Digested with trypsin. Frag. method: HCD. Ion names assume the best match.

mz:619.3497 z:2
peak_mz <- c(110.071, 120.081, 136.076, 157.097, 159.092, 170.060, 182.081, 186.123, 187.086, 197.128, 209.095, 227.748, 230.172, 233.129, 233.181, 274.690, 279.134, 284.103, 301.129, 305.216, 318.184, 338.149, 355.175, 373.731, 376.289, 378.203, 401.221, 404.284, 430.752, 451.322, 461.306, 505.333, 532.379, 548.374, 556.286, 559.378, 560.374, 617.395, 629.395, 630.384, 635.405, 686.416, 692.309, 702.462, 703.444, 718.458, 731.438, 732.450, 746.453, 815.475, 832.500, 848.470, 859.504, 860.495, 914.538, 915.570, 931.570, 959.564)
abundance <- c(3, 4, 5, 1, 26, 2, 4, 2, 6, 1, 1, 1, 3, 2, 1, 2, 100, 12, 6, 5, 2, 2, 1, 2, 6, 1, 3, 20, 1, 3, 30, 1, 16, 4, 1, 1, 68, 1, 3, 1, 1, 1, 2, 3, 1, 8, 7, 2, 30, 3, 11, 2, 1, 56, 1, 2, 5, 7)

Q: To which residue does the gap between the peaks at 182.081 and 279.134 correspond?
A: Observed difference: 97.053. Matching residue: proline (P). Residue mass: 97.053.

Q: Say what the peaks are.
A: [(136.076, "immonium Y"), (157.097, "int GV"), (159.092, "immonium W"), (182.081, "y_1"), (197.128, "int VP"), (279.134, "y_2"), (301.129, "int WN"), (305.216, "intact tag"), (376.289, "a_1"), (378.203, "y_3"), (404.284, "b_1"), (461.306, "b_2"), (532.379, "a_3"), (560.374, "b_3"), (718.458, "a_4"), (746.453, "b_4"), (832.500, "a_5"), (860.495, "b_5"), (931.570, "a_6"), (959.564, "b_6")]

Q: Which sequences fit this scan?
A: [TMTpro]-VGVWNVPY (99%)

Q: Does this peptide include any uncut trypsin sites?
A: The peptide contains none.

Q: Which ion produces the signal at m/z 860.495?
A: m/z 860.495, ion b_5, the first 5 residues (VGVWN), charge 1+.

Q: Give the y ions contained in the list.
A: y1, y2 and y3.

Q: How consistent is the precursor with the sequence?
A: Theoretical m/z 619.3487; mass error +1.7 ppm.